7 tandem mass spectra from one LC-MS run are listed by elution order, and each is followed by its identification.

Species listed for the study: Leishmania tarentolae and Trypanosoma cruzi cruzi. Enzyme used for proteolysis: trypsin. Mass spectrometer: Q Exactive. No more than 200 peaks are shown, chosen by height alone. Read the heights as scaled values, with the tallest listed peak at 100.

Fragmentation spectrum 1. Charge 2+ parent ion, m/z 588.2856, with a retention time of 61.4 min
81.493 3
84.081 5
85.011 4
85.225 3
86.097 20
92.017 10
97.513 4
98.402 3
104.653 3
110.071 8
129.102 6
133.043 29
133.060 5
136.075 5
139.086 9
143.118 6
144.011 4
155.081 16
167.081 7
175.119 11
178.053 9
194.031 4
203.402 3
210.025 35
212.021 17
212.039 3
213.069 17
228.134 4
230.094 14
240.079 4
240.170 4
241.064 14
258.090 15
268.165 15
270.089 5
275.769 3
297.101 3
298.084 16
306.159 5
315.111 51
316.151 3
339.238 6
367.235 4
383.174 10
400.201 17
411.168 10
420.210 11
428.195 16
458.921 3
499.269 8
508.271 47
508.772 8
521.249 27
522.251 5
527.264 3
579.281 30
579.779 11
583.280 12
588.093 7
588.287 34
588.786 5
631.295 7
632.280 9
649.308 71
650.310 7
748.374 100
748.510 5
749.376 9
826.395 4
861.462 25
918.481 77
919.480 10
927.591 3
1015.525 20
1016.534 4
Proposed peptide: C[Carbamidomethyl]PGLVQTNMR [very high, 99%]
What each peak is: 86.097 -> imm. L/I, 133.043 -> a1, 155.081 -> int PG, 175.119 -> y1, 228.134 -> int VQ, 230.094 -> a2, 240.079 -> b2-H2O, 258.090 -> b2, 268.165 -> int PGL, 297.101 -> b3-H2O, 306.159 -> y2, 315.111 -> b3, 316.151 -> y5-H2O++, 367.235 -> int PGLV, 400.201 -> a4, 428.195 -> b4, 499.269 -> y9-H2O++, 508.271 -> y9++, 508.772 -> y9++ isotope, 521.249 -> y4, 522.251 -> y4 isotope, 527.264 -> b5, 579.281 -> p-H2O++, 579.779 -> p-H2O++ isotope, 588.287 -> p++, 588.786 -> p++ isotope, 631.295 -> y5-H2O, 632.280 -> y5-NH3, 649.308 -> y5, 650.310 -> y5 isotope, 748.374 -> y6, 749.376 -> y6 isotope, 861.462 -> y7, 918.481 -> y8, 919.480 -> y8 isotope, 1015.525 -> y9, 1016.534 -> y9 isotope

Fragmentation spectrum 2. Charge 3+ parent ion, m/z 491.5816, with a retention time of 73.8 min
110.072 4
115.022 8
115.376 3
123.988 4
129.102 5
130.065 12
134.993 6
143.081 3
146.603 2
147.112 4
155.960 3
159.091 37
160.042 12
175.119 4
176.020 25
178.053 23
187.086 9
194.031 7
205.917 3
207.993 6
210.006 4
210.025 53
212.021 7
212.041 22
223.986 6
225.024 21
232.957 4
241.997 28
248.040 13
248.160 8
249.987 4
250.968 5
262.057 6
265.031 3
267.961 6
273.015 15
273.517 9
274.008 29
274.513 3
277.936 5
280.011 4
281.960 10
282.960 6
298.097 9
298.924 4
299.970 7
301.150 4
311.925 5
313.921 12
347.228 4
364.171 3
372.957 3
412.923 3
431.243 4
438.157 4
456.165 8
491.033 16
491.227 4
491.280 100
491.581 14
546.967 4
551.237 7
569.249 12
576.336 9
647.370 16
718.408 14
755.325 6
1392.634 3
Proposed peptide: C[Carbamidomethyl]HGTLWAATQVTK [very high, 99%]
What each peak is: 110.072 -> imm. H, 129.102 -> y1-H2O, 147.112 -> y1, 159.091 -> imm. W, 248.160 -> y2, 298.097 -> b2, 301.150 -> int ATQ, 347.228 -> y3, 438.157 -> b4-H2O, 456.165 -> b4, 491.581 -> p+++, 551.237 -> b5-H2O, 569.249 -> b5, 576.336 -> y5, 647.370 -> y6, 718.408 -> y7, 755.325 -> b6

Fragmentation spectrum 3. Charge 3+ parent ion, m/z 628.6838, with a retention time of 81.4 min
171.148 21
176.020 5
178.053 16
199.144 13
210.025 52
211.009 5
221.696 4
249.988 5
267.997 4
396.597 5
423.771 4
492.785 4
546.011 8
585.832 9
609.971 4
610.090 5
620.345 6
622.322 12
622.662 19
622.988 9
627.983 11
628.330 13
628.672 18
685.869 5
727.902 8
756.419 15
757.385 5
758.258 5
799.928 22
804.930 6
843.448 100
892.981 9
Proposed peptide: VVSSGGNISVPVGRETLGR [high, 90%]
What each peak is: 171.148 -> a2, 199.144 -> b2, 492.785 -> y9++, 585.832 -> y11++, 727.902 -> y14++, 756.419 -> y15++, 799.928 -> y16++, 843.448 -> y17++, 892.981 -> y18++

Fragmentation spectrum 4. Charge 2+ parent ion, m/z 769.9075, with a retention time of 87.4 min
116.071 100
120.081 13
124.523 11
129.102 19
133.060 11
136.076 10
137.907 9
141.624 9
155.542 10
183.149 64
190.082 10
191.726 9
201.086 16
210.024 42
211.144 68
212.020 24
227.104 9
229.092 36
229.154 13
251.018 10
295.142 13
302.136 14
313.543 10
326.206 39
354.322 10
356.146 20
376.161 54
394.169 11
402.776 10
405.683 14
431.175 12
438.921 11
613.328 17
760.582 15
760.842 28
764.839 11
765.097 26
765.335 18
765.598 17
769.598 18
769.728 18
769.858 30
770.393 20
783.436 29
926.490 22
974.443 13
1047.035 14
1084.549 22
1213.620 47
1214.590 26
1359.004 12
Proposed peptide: EKANAVAVTAEEPLP [high, 90%]
What each peak is: 116.071 -> y1, 211.144 -> y2-H2O, 229.154 -> y2, 302.136 -> int TAE, 326.206 -> y3, 356.146 -> int EEP, 431.175 -> int TAEE, 613.328 -> b6, 783.436 -> b8, 926.490 -> y9, 1084.549 -> b11, 1213.620 -> b12

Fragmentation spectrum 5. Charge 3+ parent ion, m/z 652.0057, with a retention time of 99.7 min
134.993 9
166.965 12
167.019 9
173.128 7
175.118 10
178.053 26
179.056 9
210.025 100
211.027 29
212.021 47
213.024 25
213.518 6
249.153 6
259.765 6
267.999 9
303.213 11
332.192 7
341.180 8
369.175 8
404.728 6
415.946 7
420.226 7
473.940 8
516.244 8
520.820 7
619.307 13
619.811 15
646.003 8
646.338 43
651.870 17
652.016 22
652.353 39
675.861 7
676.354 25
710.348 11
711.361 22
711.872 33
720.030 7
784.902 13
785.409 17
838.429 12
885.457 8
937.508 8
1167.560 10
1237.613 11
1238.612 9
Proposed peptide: QGSLFAIANDVKYDEKR [very high, 99%]
What each peak is: 175.118 -> y1, 303.213 -> y2, 369.175 -> b4-NH3, 516.244 -> b5-NH3, 619.307 -> y10++, 619.811 -> y10++ isotope, 646.003 -> p-H2O+++, 646.338 -> p-NH3+++, 675.861 -> y11++, 710.348 -> y5, 711.361 -> y12++, 784.902 -> y13++, 785.409 -> y13++ isotope, 838.429 -> y6, 885.457 -> b9-NH3, 937.508 -> y7, 1237.613 -> y10, 1238.612 -> y10 isotope

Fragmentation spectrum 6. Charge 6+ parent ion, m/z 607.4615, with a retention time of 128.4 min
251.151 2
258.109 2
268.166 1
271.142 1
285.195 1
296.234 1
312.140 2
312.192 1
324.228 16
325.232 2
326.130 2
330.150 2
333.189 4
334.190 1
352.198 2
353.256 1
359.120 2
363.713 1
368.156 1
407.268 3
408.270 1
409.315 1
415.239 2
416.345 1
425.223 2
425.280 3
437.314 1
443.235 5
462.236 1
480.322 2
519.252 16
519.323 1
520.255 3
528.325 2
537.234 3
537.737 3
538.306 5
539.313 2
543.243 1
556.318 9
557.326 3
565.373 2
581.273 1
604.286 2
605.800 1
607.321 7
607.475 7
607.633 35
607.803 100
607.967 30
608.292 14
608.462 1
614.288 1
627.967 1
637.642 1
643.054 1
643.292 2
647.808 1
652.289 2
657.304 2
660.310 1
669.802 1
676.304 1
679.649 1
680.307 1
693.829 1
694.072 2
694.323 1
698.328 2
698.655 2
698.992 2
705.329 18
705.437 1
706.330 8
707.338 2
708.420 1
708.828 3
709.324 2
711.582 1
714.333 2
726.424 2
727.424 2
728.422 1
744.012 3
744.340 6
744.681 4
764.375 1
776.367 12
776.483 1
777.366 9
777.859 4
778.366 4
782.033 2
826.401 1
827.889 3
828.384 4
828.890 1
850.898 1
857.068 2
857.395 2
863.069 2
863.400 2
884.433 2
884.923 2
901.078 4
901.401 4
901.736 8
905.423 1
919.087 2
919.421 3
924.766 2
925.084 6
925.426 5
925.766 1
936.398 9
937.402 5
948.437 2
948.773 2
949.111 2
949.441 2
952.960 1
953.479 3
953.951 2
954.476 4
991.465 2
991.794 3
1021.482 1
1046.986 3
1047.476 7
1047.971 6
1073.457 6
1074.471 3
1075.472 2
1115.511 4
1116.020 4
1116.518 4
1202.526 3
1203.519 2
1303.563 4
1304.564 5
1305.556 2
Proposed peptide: TMPLLIGAAADENLHGMHLTHLTEHC[Carbamidomethyl]AWGESAR [very high, 99%]
What each peak is: 251.151 -> int LH, 258.109 -> int AAD, 271.142 -> int GAAA, 312.140 -> b3-H2O, 324.228 -> int PLL, 325.232 -> int PLL isotope, 326.130 -> int HGM, 330.150 -> b3, 333.189 -> y3, 334.190 -> int HLT-H2O, 352.198 -> int HLT, 359.120 -> int DEN, 368.156 -> int TEH, 415.239 -> a4, 425.223 -> b4-H2O, 437.314 -> int PLLI, 443.235 -> b4, 462.236 -> y4, 519.252 -> y5, 520.255 -> y5 isotope, 528.325 -> a5, 537.234 -> y9++, 537.737 -> y9++ isotope, 538.306 -> b5-H2O, 539.313 -> b5-H2O isotope, 556.318 -> b5, 557.326 -> b5 isotope, 565.373 -> int PLLIGA, 652.289 -> y11++, 698.328 -> y18+++, 705.329 -> y6, 706.330 -> y6 isotope, 707.338 -> y6 2nd isotope, 708.420 -> b7-H2O, 708.828 -> y12++, 709.324 -> y12++ isotope, 726.424 -> b7, 727.424 -> b7 isotope, 728.422 -> b7 2nd isotope, 744.012 -> y19+++, 744.340 -> y19+++ isotope, 744.681 -> y19+++ 2nd isotope, 776.367 -> y7, 777.366 -> y7 isotope, 778.366 -> y7 2nd isotope, 827.889 -> y14++, 828.384 -> y14++ isotope, 828.890 -> y14++ 2nd isotope, 884.433 -> y15++, 901.078 -> y23+++, 924.766 -> y24+++, 936.398 -> y8, 937.402 -> y8 isotope, 948.437 -> y25+++, 948.773 -> y25+++ isotope, 949.111 -> y25+++ 2nd isotope, 949.441 -> y25+++ 3rd isotope, 952.960 -> y16++, 1046.986 -> y18++, 1073.457 -> y9, 1115.511 -> y19++, 1116.020 -> y19++ isotope, 1116.518 -> y19++ 2nd isotope, 1202.526 -> y10, 1203.519 -> y10 isotope, 1303.563 -> y11, 1304.564 -> y11 isotope, 1305.556 -> y11 2nd isotope

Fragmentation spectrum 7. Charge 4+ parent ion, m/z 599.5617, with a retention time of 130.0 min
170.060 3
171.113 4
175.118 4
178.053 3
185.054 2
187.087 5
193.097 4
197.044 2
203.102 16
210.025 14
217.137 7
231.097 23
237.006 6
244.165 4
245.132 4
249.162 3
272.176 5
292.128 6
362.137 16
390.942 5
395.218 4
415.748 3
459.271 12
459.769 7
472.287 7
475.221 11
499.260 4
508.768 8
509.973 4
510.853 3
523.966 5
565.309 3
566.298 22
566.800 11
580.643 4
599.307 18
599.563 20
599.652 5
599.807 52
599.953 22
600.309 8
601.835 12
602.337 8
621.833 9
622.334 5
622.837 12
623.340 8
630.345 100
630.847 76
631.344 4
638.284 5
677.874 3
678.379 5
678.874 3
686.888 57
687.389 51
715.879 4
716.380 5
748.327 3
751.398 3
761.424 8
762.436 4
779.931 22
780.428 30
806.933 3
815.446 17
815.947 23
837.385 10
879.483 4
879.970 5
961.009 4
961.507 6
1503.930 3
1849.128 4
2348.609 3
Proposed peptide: TEMLYQAWLGGLDRPYTRPK [very high, 99%]
What each peak is: 171.113 -> int LG, 203.102 -> a2, 217.137 -> int ML-CO, 231.097 -> b2, 244.165 -> y2, 245.132 -> int ML, 292.128 -> int YQ, 362.137 -> b3, 459.271 -> y7++, 459.769 -> y7++ isotope, 475.221 -> b4, 599.563 -> p++++, 601.835 -> y10++, 602.337 -> y10++ isotope, 621.833 -> y11-NH3++, 622.334 -> y11-NH3++ isotope, 630.345 -> y11++, 630.847 -> y11++ isotope, 631.344 -> y11++ 2nd isotope, 638.284 -> b5, 677.874 -> y12-H2O++, 678.379 -> y12-NH3++, 686.888 -> y12++, 687.389 -> y12++ isotope, 748.327 -> b6-H2O, 761.424 -> y6, 779.931 -> y13++, 780.428 -> y13++ isotope, 806.933 -> y14-NH3++, 815.446 -> y14++, 815.947 -> y14++ isotope, 837.385 -> b7, 879.483 -> y15++, 961.009 -> y16++, 961.507 -> y16++ isotope